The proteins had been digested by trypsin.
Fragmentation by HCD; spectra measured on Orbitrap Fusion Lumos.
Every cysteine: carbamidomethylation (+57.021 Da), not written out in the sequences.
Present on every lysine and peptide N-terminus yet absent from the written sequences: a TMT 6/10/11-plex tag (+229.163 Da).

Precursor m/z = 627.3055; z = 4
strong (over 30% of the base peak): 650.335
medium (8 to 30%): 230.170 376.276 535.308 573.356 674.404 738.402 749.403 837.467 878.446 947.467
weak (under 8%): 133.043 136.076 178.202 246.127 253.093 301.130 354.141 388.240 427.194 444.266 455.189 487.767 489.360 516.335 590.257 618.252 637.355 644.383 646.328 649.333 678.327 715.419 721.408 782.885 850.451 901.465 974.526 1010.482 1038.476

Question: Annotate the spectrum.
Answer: 376.276 [y1 +K]; 637.355 [y4 +GGM[Oxidation]]; 738.402 [y5 +T]; 901.465 [y6 +Y]; 678.327 [y10 2+]; 388.240 [b2 +GT]; 535.308 [b3 +F]; 650.335 [b4 +D]; 749.403 [b5 +V]; 878.446 [b6 +E]; 1038.476 [b7 +C]; 516.335 [y3-CH4SO]; 573.356 [y4-CH4SO]; 674.404 [y5-CH4SO]; 837.467 [y6-CH4SO]; 974.526 [y7-CH4SO]; 646.328 [y10-CH4SO 2+]; 721.408 [a5]; 850.451 [a6]; 1010.482 [a7]; 253.093 [int(DH)]; 301.130 [int(HY)]; 354.141 [int(TDH)]; 455.189 [int(TTDH)]; 133.043 [C(cam) immonium]; 136.076 [Y immonium]; 230.170 [intact tag]

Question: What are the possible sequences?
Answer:
#1 GTFDVECLTTDHYTGGM[Oxidation]K (confidence 99%)

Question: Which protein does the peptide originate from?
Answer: Ceruloplasmin (Cp, Q61147), residues 688 to 705.